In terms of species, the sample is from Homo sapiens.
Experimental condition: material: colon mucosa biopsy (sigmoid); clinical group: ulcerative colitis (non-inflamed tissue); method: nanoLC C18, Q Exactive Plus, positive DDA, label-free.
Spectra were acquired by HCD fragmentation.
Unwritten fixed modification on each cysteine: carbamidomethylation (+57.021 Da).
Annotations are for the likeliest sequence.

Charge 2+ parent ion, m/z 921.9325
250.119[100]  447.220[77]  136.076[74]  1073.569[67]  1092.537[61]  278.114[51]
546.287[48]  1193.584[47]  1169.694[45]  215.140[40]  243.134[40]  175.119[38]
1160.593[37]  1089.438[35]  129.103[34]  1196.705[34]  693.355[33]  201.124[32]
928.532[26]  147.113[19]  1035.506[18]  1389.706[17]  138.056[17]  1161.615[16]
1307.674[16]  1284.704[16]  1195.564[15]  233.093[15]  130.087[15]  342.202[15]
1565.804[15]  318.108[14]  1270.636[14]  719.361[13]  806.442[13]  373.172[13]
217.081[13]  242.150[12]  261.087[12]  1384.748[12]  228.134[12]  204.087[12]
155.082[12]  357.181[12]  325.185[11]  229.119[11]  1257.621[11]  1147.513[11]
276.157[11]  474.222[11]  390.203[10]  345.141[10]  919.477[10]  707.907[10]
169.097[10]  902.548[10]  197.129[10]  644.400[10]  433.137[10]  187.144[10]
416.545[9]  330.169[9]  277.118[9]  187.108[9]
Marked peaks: y1 = 147.113, y2 = 276.157, y3 = 390.203, y4 = 447.220, y5 = 546.287, y6 = 693.355, y7 = 806.442, y10 = 1035.506, y11 = 1092.537, y12 = 1193.584, b2 = 278.114, y1-H2O = 129.103, y1-NH3 = 130.087, y3-NH3 = 373.172, b2-NH3 = 261.087, b3-NH3 = 318.108, a2 = 250.119, int. LT-CO = 187.144, int. LT-H2O = 197.129, int. DL-CO = 201.124, int. LT = 215.140, int. DL = 229.119, int. DLT = 330.169, Y immonium = 136.076
Top candidate: NYGSDLTGGGDLFVGNEK
Certainty: 99%
Alternatives: nothing close
PTMs: none
Chemical formula: C79H119N21O30
Theoretical neutral mass: 1841.8432 Da
Precursor error: +3.9 ppm
Source protein: Keratin, type I cytoskeletal 20 (KRT20, P35900)
Protein's organism: Homo sapiens